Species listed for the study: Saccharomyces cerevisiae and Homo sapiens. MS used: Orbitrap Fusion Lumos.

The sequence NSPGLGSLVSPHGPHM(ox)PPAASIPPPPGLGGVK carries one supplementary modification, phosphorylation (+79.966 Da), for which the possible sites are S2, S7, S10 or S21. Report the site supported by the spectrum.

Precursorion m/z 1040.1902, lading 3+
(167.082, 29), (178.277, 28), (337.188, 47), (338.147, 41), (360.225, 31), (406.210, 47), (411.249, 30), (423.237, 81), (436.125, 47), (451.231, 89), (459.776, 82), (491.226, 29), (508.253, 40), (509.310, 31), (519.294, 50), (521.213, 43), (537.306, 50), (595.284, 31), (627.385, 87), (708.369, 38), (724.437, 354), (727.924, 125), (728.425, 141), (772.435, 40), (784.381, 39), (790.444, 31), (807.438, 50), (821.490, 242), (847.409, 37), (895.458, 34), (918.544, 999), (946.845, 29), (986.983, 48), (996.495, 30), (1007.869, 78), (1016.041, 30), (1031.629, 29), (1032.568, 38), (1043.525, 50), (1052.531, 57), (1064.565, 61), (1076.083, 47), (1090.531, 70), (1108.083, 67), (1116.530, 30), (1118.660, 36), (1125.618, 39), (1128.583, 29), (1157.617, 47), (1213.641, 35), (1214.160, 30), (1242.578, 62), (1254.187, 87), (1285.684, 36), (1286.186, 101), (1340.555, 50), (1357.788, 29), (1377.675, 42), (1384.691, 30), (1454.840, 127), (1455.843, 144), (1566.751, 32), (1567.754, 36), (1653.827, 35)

The peptide is NS(ph)PGLGSLVSPHGPHM(ox)PPAASIPPPPGLGGVK; the site is S2. There is a fit between b4 at 436.125 and y27++ at 1285.684 and S2, and none between b4 at 436.125 and y27++ at 1285.684 and S7. It is S2, and not S10, that fits b4 at 436.125 and y27++ at 1285.684. The fragment evidence, b4 at 436.125, y16++ at 727.924 and y16 at 1454.840, agrees with S2 but not with S21.

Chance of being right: 0.99
Peak identities:
918.544 y10
724.437 y8
821.490 y9
1455.843 y16 isotope
728.425 y16++ isotope
1454.840 y16
727.924 y16++
1286.186 y27++ isotope
451.231 b5-H3PO4
627.385 y7
459.776 y10++
537.306 int. PPAASI
807.438 b9-H3PO4
519.294 int. PPPGLG
436.125 b4
337.188 int. PPAA
338.147 b4-H3PO4
508.253 b6-H3PO4
708.369 b8-H3PO4
1285.684 y27++
1567.754 b16-H3PO4 isotope
1118.660 y12
1566.751 b16-H3PO4
595.284 b7-H3PO4
360.225 y4
411.249 y9++
1031.629 y11
1128.583 b12-H3PO4
1357.788 y15